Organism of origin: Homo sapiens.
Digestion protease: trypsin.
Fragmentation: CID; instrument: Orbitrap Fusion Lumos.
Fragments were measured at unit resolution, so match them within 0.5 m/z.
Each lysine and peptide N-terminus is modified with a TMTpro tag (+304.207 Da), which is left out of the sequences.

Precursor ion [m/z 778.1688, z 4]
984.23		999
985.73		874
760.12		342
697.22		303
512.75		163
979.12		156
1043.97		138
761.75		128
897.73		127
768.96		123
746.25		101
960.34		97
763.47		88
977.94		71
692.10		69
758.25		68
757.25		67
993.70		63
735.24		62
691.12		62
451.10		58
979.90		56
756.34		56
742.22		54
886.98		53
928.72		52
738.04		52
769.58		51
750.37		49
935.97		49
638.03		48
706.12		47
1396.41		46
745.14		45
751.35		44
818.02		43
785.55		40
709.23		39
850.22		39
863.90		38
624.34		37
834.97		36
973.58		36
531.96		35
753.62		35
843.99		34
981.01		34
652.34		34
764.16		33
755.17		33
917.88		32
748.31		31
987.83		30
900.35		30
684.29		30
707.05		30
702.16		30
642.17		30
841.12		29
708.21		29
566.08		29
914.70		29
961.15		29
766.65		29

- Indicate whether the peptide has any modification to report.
  No reportable modification.

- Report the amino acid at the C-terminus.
  Lysine, K.

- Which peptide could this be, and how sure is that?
  DKGDEEEEGEEKLEEK
Chance of being right: 0.99

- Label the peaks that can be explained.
  512.75 -> b4²⁺ | 979.12 -> y11²⁺ | 1043.97 -> y12²⁺ | 761.75 -> b8-H2O²⁺ | 897.73 -> y15³⁺ | 763.47 -> b12³⁺ | 785.55 -> y8²⁺ | 850.22 -> y9²⁺ | 863.90 -> b10²⁺ | 914.70 -> y10²⁺

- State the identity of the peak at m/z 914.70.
  You are looking at y10²⁺ at m/z 914.70, which corresponds to the last 10 residues (EEGEEKLEEK), charge 2+.

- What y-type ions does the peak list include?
  y8, y9, y10, y11, y12 and y15.